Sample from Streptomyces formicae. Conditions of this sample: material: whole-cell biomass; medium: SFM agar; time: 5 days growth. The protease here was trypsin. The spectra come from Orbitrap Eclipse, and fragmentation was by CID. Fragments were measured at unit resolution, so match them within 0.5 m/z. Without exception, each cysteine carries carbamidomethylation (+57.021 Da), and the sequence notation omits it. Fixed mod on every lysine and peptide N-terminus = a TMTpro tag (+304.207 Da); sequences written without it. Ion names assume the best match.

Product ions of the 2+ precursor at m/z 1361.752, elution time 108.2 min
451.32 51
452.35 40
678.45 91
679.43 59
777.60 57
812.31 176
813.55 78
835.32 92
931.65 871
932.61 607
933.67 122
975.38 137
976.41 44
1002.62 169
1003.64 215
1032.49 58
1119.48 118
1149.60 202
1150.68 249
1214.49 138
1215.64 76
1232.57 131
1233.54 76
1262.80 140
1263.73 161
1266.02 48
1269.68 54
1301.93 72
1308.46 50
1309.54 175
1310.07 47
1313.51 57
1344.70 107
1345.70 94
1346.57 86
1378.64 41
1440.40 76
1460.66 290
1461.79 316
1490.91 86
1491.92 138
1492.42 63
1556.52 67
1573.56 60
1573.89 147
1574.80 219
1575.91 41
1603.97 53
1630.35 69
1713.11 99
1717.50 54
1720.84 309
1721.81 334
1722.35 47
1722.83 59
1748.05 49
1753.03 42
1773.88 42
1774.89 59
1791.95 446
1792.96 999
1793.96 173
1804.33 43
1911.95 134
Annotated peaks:
| m/z | ion |
|---|---|
| 451.32 | y1 |
| 678.45 | y3 |
| 777.60 | y4 |
| 931.65 | y6 |
| 1002.62 | y7 |
| 1149.60 | y8 |
| 1262.80 | y9 |
| 1490.91 | y11 |
| 1603.97 | y12 |
| 1748.05 | y14 |
| 812.31 | b5 |
| 975.38 | b6 |
| 1032.49 | b7 |
| 1119.48 | b8 |
| 1232.57 | b9 |
| 1460.66 | b11 |
| 1573.89 | b12 |
| 1720.84 | b13 |
| 1791.95 | b14 |
| 1214.49 | b9-18 |
| 1773.88 | b14-18 |
| 1774.89 | b14-17 |
| 932.61 | y6 isotope |
| 976.41 | b6 isotope |
| 1233.54 | b9 isotope |
| 1461.79 | b11 isotope |
| 1721.81 | b13 isotope |
Rank 1: ASFSN[+0.9840]YGSILDIFAPGVNIK (confidence 0.95)
Formula: C114[13C]14H198N24[15N]4O36; Theoretical neutral mass: 2721.4875 Da; Share of listed intensity explained: 55%; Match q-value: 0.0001; Protein: Alkaline serine exoprotease A (KY5_1576, A0A291Q560); Protein's organism: Streptomyces formicae; Neutral mass: 2721.489 Da; Order not fixed by the main ion series: A1-N5, L10-D11, P15-G16, N18-I19